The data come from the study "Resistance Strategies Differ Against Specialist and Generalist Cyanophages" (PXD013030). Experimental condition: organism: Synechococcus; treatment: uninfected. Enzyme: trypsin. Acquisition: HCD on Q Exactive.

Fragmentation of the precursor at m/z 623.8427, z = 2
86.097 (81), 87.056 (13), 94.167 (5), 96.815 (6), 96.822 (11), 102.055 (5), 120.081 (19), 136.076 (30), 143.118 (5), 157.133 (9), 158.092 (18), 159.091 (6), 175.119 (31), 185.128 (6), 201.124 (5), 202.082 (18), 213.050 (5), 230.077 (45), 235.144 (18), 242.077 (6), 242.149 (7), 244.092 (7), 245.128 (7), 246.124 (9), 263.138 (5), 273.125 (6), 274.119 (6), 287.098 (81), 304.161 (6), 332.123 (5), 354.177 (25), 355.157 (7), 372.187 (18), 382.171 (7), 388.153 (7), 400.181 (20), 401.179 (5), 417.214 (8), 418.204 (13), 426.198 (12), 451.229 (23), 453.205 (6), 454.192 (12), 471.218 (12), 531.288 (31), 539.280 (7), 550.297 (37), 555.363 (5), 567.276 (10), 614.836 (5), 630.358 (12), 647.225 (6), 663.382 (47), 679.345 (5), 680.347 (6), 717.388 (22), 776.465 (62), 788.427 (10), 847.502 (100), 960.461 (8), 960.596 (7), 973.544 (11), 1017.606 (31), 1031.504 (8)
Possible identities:
  (cam)-GDGLALLVFER (0.45)
  GD(cam)GLALLVFER (0.25)
The doubt is over which residue is modified.
Neutral mass: 1245.671 Da
Interpreted peaks (first sequence):
mz,ion
175.119,y1+
304.161,y2+
451.229,y3+
550.297,y4+
663.382,y5+
776.465,y6+
847.502,y7+
1017.606,y9+
230.077,b2+
287.098,b3+
400.181,b4+
471.218,b5+
158.092,y1-NH3+
382.171,b4-H2O+
453.205,b5-H2O+
87.056,a1+
202.082,a2+
372.187,a4+
614.836,parent-H2O++
157.133,internal LA-CO
185.128,internal LA
242.149,internal GLA
86.097,immonium L/I
102.055,immonium E
120.081,immonium F